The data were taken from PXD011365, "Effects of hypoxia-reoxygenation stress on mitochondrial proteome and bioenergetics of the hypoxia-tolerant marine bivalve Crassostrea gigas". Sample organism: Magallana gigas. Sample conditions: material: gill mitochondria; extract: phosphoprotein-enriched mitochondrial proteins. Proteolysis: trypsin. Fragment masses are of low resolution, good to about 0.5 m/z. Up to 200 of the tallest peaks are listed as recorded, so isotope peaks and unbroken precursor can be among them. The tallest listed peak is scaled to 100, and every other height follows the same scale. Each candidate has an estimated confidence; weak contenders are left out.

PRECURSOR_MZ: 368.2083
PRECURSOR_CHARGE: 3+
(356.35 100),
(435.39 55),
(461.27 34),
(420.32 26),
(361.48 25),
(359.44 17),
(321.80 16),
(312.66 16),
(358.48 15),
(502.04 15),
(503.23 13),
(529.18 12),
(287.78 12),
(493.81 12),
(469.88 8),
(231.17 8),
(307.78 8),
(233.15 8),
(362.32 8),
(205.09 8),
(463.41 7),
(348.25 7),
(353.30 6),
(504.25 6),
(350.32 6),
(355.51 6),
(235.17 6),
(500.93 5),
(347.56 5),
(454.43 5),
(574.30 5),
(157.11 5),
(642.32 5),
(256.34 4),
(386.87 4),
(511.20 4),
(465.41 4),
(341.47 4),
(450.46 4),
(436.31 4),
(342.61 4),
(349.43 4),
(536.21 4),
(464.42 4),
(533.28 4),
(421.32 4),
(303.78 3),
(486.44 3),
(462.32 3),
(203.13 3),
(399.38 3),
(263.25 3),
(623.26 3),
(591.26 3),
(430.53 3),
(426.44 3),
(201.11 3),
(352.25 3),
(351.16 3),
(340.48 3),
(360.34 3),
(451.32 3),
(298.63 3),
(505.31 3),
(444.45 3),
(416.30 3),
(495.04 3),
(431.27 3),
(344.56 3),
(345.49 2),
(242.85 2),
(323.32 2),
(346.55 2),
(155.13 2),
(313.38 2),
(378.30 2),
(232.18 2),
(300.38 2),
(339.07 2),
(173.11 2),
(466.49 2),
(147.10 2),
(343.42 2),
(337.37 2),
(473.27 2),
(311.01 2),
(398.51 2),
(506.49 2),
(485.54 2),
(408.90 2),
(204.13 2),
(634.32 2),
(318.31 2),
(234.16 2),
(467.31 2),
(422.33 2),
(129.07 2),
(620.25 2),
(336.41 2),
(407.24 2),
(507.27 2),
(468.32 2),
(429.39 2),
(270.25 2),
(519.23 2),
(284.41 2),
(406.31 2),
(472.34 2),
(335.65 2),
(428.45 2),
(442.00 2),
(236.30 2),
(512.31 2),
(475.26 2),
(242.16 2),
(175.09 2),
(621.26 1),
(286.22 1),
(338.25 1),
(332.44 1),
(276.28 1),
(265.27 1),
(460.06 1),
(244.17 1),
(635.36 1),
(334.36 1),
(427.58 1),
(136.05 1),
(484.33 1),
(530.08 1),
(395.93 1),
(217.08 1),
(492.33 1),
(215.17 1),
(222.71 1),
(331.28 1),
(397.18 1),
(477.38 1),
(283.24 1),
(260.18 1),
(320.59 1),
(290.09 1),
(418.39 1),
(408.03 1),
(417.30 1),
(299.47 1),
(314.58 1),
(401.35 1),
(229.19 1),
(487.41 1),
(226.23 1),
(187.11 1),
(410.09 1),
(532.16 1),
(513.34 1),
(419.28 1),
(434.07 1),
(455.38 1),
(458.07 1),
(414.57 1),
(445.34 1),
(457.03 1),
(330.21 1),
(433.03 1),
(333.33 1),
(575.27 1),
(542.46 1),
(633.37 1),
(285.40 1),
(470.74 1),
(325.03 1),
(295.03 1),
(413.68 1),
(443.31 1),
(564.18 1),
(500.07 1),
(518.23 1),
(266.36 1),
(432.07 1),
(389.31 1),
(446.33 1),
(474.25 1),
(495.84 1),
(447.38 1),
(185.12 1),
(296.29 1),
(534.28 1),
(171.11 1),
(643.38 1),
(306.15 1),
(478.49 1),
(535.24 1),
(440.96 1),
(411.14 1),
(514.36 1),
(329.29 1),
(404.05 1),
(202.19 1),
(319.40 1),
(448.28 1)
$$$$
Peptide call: DKPSTLINSK
Confidence in the match: confident
Not ruled out: none
Modified residues: none
Elemental formula: C47H83N13O17
Explained intensity: 23%
Backbone bonds with an ion: 5 of 9
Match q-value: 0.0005
Order not fixed by the main ion series: D1-T5
Labelled peaks: 147.10 (y1), 348.25 (y3), 461.27 (y4), 231.17 (y4²⁺), 287.78 (y5²⁺), 529.18 (b5), 642.32 (b6), 321.80 (b6²⁺), 435.39 (b8²⁺), 312.66 (b6-H2O²⁺), 469.88 (b9-H2O²⁺), 462.32 (y4 13C), 530.08 (b5 13C), 643.38 (b6 13C)